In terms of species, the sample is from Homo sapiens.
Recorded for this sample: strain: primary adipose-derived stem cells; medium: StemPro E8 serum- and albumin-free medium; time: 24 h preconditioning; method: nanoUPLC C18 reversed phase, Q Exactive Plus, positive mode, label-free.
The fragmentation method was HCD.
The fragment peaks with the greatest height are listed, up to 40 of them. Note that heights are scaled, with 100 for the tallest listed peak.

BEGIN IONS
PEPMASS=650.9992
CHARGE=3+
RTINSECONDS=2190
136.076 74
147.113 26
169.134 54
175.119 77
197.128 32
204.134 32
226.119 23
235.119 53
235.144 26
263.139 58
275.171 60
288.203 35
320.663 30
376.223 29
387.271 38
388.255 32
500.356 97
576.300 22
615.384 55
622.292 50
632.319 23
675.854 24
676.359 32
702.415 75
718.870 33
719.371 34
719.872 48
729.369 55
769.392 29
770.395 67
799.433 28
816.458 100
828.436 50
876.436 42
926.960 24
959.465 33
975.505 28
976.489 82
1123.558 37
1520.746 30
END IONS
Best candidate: VPPHPQTAFC(+57.02)NSDLVIR, probability 99%
Precursor error: -1.2 ppm | From protein: Metalloproteinase inhibitor 1 (TIMP1, P01033) | Order not shown by the fragments: V1-P2, P3-H4, P5-A8
Interpreted peaks: 169.134 = a2, 175.119 = y1, 197.128 = b2, 226.119 = internal PQ, 235.119 = internal PH, 288.203 = y2, 387.271 = y3, 500.356 = y4, 615.384 = y5, 632.319 = internal PHPQTA, 702.415 = y6, 799.433 = y7-NH3, 816.458 = y7, 828.436 = b8, 959.465 = y8-NH3, 975.505 = b9, 976.489 = y8, 1123.558 = y9, 1520.746 = y13